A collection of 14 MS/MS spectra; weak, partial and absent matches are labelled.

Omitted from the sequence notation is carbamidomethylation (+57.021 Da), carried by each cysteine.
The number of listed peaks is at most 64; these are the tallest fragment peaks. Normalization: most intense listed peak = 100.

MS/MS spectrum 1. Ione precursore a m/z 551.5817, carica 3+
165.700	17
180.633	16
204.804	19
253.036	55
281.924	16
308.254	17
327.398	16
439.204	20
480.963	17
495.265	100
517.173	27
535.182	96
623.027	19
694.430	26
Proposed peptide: no reliable match
Neutral mass: 1651.723 Da

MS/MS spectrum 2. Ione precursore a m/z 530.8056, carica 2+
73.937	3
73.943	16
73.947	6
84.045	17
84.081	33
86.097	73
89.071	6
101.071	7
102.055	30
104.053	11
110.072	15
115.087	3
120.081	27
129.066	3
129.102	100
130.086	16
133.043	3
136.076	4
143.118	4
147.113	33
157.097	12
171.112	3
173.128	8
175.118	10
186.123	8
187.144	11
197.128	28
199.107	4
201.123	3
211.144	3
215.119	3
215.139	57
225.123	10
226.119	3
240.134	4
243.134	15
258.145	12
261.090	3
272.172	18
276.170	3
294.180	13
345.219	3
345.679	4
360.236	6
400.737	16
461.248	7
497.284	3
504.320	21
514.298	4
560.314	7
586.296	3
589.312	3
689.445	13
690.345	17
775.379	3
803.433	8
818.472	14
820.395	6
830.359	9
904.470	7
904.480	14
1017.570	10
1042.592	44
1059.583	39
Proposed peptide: ELEGKPLFK - more likely than not
Neutral mass: 1059.597 Da
Fragment annotation: 84.05 imm E-H2O | 84.08 imm K-NH3 | 86.10 imm L/I | 102.06 a1 | 120.08 imm F | 129.10 y1-H2O | 130.09 y1-NH3 | 147.11 y1 | 215.14 a2 | 225.12 b2-H2O | 243.13 b2 | 276.17 y2-H2O | 294.18 y2 | 345.22 y6 2+ | 400.74 y7-H2O 2+ | 504.32 y4 | 689.45 y6 | 818.47 y7

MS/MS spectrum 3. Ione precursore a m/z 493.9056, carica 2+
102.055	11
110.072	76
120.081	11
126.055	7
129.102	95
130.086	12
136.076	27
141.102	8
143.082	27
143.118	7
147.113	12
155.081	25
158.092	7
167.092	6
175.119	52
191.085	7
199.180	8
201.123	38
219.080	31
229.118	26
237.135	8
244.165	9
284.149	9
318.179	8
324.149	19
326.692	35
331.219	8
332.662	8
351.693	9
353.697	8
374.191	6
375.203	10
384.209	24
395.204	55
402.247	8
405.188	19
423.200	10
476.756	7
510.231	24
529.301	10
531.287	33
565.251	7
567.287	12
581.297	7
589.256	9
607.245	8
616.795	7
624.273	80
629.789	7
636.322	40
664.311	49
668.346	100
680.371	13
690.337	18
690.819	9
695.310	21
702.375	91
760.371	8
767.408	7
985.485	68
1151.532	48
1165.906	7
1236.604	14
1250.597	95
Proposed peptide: no reliable match
Neutral mass: 985.797 Da

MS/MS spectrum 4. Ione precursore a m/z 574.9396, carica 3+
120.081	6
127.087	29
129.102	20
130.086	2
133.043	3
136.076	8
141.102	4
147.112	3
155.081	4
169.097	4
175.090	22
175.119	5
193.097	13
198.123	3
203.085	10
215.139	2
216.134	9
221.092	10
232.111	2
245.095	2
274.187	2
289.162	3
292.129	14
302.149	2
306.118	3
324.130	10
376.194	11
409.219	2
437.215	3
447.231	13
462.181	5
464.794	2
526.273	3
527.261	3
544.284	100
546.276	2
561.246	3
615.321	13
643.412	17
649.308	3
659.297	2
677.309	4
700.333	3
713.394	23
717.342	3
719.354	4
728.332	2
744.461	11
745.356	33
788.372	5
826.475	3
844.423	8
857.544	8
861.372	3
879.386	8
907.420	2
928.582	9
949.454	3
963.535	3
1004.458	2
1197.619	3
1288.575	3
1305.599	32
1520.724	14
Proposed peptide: AMSKPGFCVNAP[+15.9949]ASGGR - highly likely
Mods: oxidation on P12
Organism: Nematostella vectensis
Neutral mass: 1721.797 Da
Fragment annotation: 120.08 imm F | 133.04 imm C(cam) | 175.09 a2 | 175.12 y1 | 203.09 b2 | 289.16 y3 | 302.15 int(PGF) | 376.19 y4 | 447.23 y5 | 462.18 int(PGFC) | 561.25 int(PGFCV) | 719.35 b7 | 728.33 y8-NH3 | 745.36 y8 | 844.42 y9 | 861.37 b8-H2O | 879.39 b8 | 1004.46 y10 | 1288.58 y13-NH3 | 1305.60 y13 | 1520.72 y15

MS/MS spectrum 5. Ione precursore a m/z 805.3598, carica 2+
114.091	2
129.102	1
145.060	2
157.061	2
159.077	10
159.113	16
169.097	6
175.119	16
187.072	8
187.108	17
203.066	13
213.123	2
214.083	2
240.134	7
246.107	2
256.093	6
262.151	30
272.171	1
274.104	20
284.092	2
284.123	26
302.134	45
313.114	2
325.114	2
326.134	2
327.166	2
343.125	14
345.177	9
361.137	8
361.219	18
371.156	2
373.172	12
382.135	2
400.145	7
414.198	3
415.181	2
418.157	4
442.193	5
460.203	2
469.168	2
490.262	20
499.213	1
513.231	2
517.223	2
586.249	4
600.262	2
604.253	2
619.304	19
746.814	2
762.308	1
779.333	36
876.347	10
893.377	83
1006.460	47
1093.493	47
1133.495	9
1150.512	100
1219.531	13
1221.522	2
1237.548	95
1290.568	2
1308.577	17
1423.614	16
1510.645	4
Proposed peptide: no peptide assigned
Neutral mass: 1608.705 Da

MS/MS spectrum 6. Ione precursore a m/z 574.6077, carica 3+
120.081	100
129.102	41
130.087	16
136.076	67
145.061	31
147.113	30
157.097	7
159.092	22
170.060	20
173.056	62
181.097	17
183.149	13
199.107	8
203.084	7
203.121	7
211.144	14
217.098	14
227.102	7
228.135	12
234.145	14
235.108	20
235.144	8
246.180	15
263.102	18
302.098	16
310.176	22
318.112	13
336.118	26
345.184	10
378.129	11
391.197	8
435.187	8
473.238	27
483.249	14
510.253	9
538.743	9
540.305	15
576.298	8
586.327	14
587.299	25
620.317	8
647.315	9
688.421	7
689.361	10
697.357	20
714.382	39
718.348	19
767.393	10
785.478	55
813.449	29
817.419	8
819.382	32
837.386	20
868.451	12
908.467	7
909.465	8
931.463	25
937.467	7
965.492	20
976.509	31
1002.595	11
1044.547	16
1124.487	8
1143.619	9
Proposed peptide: no peptide assigned
Neutral mass: 1720.801 Da

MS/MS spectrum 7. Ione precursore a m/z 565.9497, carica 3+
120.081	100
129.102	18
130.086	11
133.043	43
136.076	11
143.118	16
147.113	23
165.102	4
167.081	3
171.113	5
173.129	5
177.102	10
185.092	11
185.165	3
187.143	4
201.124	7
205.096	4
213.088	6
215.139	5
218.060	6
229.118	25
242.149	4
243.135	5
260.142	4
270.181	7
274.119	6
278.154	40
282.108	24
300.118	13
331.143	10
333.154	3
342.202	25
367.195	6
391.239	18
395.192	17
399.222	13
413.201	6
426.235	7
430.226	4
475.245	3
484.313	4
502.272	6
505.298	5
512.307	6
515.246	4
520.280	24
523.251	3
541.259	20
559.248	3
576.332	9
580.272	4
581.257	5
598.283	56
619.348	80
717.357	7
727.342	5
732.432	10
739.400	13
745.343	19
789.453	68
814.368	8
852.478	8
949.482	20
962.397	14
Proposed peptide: unidentified
Neutral mass: 1694.827 Da

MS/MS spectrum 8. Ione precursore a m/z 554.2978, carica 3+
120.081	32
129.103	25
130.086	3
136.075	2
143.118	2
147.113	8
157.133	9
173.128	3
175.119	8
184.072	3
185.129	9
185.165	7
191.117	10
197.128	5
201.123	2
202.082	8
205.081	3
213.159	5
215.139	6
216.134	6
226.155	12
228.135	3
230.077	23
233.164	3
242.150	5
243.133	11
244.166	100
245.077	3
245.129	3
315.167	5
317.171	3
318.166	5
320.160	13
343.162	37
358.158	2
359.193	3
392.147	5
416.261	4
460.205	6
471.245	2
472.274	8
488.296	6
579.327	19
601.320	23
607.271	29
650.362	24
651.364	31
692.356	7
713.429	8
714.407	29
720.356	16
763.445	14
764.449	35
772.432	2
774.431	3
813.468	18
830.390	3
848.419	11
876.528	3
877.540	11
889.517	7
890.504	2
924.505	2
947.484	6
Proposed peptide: unknown
Neutral mass: 1659.872 Da

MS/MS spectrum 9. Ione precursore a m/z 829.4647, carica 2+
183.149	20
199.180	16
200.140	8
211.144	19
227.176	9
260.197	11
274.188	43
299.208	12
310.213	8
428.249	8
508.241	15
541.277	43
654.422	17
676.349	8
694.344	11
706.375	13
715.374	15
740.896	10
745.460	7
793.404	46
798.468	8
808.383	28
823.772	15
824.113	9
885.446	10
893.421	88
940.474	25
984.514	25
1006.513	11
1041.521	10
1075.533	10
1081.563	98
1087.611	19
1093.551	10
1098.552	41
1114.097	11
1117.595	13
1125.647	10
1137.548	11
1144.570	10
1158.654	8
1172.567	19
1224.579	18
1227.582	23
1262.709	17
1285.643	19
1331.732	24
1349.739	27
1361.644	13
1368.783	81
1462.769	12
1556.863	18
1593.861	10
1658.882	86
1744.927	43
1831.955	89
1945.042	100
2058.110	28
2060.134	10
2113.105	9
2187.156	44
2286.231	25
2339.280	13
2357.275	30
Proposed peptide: no confident match
Neutral mass: 1656.915 Da

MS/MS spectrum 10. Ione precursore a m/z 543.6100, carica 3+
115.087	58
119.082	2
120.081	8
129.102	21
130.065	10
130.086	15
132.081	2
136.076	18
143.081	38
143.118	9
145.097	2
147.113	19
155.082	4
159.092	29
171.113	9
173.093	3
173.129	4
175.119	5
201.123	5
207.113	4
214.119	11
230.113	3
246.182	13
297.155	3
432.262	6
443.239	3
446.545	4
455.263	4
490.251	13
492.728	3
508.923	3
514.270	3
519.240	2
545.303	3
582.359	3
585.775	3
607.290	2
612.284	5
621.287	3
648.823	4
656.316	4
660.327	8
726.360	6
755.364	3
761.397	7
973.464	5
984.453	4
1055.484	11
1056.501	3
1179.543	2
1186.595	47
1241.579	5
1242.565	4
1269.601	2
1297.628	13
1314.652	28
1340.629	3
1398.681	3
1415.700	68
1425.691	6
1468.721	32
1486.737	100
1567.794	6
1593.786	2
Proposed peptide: unassigned
Neutral mass: 1627.808 Da

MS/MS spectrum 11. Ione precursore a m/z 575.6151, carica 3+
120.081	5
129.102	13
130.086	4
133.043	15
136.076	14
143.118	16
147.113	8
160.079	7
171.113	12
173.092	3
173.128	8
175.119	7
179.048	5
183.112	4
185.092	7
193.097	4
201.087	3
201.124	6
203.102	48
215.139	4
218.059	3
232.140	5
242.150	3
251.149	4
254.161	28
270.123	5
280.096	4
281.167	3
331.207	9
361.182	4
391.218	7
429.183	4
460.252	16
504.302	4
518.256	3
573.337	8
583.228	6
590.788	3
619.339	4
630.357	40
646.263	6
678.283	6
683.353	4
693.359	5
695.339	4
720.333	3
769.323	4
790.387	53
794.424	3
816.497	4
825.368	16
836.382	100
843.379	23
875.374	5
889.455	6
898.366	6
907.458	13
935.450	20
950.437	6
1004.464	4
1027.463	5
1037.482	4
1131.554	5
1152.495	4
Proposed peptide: no peptide assigned
Neutral mass: 1723.823 Da

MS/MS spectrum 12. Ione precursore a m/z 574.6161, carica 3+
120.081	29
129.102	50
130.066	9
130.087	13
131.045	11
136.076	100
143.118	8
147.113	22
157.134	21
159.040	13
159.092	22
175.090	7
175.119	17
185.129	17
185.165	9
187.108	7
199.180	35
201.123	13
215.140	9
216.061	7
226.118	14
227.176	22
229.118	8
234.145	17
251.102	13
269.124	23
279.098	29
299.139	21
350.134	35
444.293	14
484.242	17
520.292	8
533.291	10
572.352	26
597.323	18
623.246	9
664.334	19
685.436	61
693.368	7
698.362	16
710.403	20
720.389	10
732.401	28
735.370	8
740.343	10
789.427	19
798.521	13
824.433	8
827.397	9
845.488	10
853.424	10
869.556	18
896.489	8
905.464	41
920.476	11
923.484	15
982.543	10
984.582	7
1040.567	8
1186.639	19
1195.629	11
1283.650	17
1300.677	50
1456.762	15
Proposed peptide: unassigned
Neutral mass: 1720.826 Da

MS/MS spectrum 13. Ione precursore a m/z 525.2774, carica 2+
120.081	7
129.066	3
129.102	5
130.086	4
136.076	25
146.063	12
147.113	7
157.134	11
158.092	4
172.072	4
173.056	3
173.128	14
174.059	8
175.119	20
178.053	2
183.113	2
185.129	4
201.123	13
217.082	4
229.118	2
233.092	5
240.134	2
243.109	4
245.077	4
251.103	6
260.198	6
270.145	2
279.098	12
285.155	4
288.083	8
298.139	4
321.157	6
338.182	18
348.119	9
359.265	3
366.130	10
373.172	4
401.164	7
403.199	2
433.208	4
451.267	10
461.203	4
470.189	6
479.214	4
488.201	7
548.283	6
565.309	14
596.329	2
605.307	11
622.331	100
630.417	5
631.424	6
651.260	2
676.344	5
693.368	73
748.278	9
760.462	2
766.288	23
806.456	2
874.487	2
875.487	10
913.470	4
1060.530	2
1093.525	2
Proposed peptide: none found
Neutral mass: 1048.540 Da

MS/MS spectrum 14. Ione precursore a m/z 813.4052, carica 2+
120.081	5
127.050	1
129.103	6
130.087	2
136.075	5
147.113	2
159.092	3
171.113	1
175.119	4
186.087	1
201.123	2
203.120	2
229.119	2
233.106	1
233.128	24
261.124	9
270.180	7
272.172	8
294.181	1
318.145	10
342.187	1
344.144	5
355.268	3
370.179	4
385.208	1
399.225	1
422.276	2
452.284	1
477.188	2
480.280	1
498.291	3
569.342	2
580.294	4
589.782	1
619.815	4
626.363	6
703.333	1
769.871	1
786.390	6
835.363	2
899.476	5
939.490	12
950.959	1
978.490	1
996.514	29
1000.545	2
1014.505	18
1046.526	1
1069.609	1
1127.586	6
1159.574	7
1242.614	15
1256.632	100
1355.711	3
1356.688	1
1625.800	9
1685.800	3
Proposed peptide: no reliable match
Neutral mass: 1624.796 Da

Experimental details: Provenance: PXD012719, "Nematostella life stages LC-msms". The sample analysed here came from Nematostella vectensis. The proteins underwent trypsin digestion. MS used: Q Exactive. Peaks come from MaxQuant's processed lists, in which most multiply charged fragments are given as 1+.